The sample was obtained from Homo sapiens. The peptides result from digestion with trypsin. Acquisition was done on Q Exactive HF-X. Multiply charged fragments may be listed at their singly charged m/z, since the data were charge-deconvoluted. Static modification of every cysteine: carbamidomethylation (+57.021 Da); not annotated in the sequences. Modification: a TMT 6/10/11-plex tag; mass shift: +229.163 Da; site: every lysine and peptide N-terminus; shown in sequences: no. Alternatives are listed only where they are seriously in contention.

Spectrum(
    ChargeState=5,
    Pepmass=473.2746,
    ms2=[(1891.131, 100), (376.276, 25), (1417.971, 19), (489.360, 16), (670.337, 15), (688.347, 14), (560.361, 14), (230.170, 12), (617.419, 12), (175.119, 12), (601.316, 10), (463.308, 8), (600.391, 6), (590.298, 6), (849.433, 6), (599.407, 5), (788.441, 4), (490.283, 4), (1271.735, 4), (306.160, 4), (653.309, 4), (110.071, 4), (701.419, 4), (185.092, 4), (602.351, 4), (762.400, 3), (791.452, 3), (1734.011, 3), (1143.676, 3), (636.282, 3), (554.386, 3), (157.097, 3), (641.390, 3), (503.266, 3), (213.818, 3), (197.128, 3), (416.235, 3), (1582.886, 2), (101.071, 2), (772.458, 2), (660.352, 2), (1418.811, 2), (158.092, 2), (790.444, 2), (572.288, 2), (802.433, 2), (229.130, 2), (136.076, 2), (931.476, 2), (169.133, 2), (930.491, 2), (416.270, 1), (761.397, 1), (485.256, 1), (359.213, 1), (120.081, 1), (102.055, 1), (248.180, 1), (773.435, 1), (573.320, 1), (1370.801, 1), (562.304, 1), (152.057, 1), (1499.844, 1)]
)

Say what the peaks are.
376.276 → y1 +K
463.308 → y2 +S
560.361 → y3 +P
416.235 → b2 +AD
503.266 → b3 +S
590.298 → b4 +S
1143.676 → b7 +PVK
1271.735 → b9 +AG
1370.801 → b10 +V
1499.844 → b11 +E
485.256 → b3-H2O
572.288 → b4-H2O
1582.886 → b12-H2O
562.304 → a4
102.055 → immonium E
230.170 → whole tag

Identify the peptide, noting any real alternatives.
1) ADSSPVKAGVETTTPSK - 99%